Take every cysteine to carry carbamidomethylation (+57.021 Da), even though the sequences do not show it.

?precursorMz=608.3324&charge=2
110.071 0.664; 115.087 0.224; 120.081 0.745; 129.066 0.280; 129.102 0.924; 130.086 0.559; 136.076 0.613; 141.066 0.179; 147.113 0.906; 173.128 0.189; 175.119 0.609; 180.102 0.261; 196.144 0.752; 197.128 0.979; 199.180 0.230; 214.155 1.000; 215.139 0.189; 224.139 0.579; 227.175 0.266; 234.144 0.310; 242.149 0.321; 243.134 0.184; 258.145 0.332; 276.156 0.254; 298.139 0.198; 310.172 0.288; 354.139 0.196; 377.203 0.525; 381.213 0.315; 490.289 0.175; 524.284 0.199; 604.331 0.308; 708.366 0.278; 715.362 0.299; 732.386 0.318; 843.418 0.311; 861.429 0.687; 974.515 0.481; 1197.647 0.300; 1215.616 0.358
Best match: QLIEQNLTEK
Match confidence: 99%
Alternatives: -
Formula: C52H90N14O19
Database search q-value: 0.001
Observed mass: 1214.650 Da
Order not fixed by the main ion series: Q1-L2
Peaks accounted for:
110.071 0.664 n/a; 115.087 0.224 n/a; 120.081 0.745 n/a; 129.066 0.280 n/a; 129.102 0.924 y1-H2O; 130.086 0.559 y1-NH3; 136.076 0.613 n/a; 141.066 0.179 n/a; 147.113 0.906 y1; 173.128 0.189 n/a; 175.119 0.609 n/a; 180.102 0.261 n/a; 196.144 0.752 n/a; 197.128 0.979 int. LT-H2O; 199.180 0.230 int. LI-CO; 214.155 1.000 a2; 215.139 0.189 int. LT; 224.139 0.579 b2-H2O; 227.175 0.266 int. LI; 234.144 0.310 n/a; 242.149 0.321 b2; 243.134 0.184 int. IE; 258.145 0.332 y2-H2O; 276.156 0.254 y2; 298.139 0.198 n/a; 310.172 0.288 n/a; 354.139 0.196 n/a; 377.203 0.525 y3; 381.213 0.315 n/a; 490.289 0.175 y4; 524.284 0.199 n/a; 604.331 0.308 y5; 708.366 0.278 b6-H2O; 715.362 0.299 y6-NH3; 732.386 0.318 y6; 843.418 0.311 y7-H2O; 861.429 0.687 y7; 974.515 0.481 y8; 1197.647 0.300 n/a; 1215.616 0.358 n/a

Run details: The study covers Spodoptera frugiperda and Trichoplusia ni. Sample conditions: strain: Sf21; material: cells; extract: tryptic peptides, high pH reversed-phase prefractionated; method: MaxQuant Andromeda peak list, HCD FTMS. Digestion: trypsin. These are deconvoluted peaks, so an ion of higher charge, the precursor included, can appear at its 1+ m/z.